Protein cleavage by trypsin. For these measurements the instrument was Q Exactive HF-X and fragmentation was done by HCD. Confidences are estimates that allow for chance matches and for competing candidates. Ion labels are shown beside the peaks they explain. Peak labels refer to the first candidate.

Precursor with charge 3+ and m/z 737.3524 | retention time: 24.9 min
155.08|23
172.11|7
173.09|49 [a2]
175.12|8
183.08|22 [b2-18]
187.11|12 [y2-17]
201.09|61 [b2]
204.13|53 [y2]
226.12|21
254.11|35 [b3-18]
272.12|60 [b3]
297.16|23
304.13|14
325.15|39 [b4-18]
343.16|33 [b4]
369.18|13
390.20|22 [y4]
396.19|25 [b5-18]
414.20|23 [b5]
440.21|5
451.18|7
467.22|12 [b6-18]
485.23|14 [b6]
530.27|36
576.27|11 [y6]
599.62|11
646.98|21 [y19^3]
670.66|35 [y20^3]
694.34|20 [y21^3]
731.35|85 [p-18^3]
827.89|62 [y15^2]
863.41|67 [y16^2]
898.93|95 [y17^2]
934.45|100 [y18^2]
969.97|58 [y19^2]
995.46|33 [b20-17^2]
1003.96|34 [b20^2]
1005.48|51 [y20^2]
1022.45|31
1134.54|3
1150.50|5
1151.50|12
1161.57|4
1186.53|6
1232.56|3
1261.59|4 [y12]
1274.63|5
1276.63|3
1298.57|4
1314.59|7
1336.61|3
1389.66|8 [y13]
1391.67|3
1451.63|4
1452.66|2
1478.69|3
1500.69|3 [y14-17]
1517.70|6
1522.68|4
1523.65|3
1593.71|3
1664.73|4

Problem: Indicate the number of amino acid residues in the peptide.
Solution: It has 22 residues.

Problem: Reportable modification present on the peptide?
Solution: The answer is no.

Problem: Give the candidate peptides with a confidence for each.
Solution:
1. EAAAAAAHQQALREESGEGEKG (confidence 99%)